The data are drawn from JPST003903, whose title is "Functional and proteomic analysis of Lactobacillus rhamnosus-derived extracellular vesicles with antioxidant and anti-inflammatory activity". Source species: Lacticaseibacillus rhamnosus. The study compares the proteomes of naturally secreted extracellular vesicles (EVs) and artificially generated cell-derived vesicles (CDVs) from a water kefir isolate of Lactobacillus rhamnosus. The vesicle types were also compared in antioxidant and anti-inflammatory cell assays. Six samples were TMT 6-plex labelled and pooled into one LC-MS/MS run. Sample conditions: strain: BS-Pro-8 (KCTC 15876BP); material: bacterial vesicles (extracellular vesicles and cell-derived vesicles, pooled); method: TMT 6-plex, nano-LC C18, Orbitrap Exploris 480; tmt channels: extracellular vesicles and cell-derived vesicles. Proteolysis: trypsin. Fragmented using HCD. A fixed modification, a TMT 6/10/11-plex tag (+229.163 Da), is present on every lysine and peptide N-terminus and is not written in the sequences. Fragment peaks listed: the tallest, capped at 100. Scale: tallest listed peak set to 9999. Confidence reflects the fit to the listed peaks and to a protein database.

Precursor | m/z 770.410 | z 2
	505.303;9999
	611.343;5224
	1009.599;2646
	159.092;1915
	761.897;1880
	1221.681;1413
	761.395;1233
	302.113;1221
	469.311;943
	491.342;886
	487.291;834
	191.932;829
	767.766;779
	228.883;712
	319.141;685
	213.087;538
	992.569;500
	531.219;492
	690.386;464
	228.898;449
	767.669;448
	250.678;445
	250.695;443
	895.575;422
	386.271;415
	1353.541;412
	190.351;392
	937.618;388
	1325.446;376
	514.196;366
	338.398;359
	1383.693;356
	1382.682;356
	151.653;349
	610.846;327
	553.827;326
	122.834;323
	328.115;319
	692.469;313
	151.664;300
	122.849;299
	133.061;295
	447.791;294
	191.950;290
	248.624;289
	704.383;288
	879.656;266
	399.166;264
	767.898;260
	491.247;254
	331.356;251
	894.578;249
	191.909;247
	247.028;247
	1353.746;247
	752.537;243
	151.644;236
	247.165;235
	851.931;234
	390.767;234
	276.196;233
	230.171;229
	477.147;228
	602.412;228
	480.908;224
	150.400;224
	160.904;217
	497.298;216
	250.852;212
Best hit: RLPLANDPDWN, 0.99
Calculated mass: 1538.8044 Da
Intensity explained: 62%
Backbone bonds with an ion: 7 of 10
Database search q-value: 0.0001
Protein match: Bifunctional protein GlmU (glmU, A0AB74I9C1)
Residues: 452-462
Organism: Lacticaseibacillus rhamnosus
Precursor neutral mass: 1538.805 Da
Order taken from the database: L2-A5
Explained peaks: y1+ (133.061); y2+ (319.141); y4+ (531.219); b1+ (386.271); b5++ (390.767); b6+ (894.578); b6++ (447.791); b7+ (1009.599); b7++ (505.303); b8++ (553.827); b9+ (1221.681); b9++ (611.343); b10++ (704.383); y2-NH3+ (302.113); y4-NH3+ (514.196); b4-NH3+ (692.469); b7-NH3+ (992.569); precursor-NH3++ (761.897); int. DP (213.087); int. DPD (328.115); int. PDW (399.166); imm. W (159.092); tag ion (230.171)